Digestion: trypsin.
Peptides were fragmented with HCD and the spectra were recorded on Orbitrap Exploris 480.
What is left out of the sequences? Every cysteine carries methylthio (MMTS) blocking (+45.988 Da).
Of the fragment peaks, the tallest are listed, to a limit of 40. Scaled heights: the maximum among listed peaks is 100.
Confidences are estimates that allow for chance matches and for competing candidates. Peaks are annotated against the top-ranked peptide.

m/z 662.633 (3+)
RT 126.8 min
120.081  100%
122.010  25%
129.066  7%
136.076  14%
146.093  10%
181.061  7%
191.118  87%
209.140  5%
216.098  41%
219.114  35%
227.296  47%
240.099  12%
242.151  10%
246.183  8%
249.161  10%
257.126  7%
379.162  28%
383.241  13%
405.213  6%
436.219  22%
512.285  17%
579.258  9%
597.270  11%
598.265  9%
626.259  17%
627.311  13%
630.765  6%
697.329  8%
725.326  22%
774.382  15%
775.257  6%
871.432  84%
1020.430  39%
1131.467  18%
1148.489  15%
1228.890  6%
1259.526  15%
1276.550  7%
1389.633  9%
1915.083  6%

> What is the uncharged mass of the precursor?
Mass (neutral) 1984.877 Da, computed as (m/z − 1.00728) × 3.

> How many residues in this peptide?
16 residues in total.

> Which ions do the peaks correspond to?
246.18,y2
383.24,y3
512.29,y4
627.31,y5
774.38,y6
871.43,y7
436.22,y7^2
1020.43,y8
1148.49,y9
1276.55,y10
1389.63,y11
219.11,b2
597.27,b5
1131.47,y9-NH3
1259.53,y10-NH3
579.26,b5-H2O
191.12,a2
216.10,internal SQ
242.15,internal LQ
257.13,internal QQ
379.16,internal SQY
405.21,internal QYL
626.26,internal PFDEH
725.33,internal PFDEHV
120.08,imm. F
136.08,imm. Y

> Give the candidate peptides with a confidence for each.
- AFSQYLQQCPFDEHVK - 0.99

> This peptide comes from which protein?
Albumin (ALB, P02769, Bos taurus), residues 50 to 65.

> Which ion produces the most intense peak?
The identity of the m/z 120.081 peak is imm. F: the immonium ion of phenylalanine.